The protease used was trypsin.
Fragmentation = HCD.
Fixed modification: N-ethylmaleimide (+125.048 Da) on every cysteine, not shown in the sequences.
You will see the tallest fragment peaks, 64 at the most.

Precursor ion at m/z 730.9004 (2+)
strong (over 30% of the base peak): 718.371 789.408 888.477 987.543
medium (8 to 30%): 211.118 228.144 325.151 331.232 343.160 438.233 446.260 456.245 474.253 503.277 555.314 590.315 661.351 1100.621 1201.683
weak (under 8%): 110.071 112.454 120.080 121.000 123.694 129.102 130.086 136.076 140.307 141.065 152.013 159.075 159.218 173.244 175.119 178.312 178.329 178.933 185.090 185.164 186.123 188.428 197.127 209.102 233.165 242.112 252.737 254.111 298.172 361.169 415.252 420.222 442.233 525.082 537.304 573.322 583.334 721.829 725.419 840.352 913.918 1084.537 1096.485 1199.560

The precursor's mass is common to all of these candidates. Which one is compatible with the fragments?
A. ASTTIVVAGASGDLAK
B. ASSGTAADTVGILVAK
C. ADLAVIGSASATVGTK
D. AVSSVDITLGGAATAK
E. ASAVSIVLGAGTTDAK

The answer is ASTTIVVAGASGDLAK, option A.

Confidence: 99%
Ion assignments: 331.232: y3, 446.260: y4, 503.277: y5, 590.315: y6, 661.351: y7, 718.371: y8, 789.408: y9, 888.477: y10, 987.543: y11, 1100.621: y12, 1201.683: y13, 159.075: b2, 361.169: b4, 474.253: b5, 573.322: b6, 129.102: y1-H2O, 130.086: y1-NH3, 141.065: b2-H2O, 242.112: b3-H2O, 343.160: b4-H2O, 456.245: b5-H2O, 555.314: b6-H2O, 725.419: b8-H2O, 415.252: internal TTIV